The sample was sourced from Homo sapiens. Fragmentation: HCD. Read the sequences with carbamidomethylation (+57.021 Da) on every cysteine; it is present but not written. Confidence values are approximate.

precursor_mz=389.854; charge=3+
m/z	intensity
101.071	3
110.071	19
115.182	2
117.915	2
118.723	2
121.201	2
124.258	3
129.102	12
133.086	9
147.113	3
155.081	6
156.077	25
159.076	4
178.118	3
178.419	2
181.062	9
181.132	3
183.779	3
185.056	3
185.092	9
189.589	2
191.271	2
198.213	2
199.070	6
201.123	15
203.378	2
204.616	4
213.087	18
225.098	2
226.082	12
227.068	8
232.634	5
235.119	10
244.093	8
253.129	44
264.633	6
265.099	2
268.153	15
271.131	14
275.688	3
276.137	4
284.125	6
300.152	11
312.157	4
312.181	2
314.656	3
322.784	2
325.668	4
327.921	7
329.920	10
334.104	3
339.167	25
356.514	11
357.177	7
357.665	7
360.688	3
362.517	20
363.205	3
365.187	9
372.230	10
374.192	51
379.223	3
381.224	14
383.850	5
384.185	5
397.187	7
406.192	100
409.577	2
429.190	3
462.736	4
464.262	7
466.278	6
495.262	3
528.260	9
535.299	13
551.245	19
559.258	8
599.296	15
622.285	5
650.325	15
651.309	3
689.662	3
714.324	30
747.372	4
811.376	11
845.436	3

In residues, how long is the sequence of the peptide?
10 residues long.

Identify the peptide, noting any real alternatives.
QDLPDAM[+15.9949]KPH - very strong, 99%

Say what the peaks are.
a1 101.071
immonium H 110.071
y1 156.077
int(PD-CO) 185.092
int(PD) 213.087
b2-H2O 226.082
b2-NH3 227.068
y4-CH4SO++ 232.634
y2-H2O 235.119
b2 244.093
y2 253.129
y4++ 264.633
y5-CH4SO++ 268.153
y7+++ 271.131
int(M[+15.9949]K) 276.137
int(PDA) 284.125
y5++ 300.152
y6-CH4SO++ 325.668
int(DAM[+15.9949]) 334.104
b3-H2O 339.167
b3 357.177
y6++ 357.665
y7-CH4SO++ 374.192
y3 381.224
parent-H2O+++ 383.850
parent-H2O+++ 13C 384.185
y7-H2O++ 397.187
y7++ 406.192
y8++ 462.736
y4-CH4SO 464.262
y4 528.260
y5-CH4SO 535.299
b5-H2O 551.245
int(PDAM[+15.9949]K) 559.258
y5 599.296
b6-H2O 622.285
y6-CH4SO 650.325
y6 714.324
y7 811.376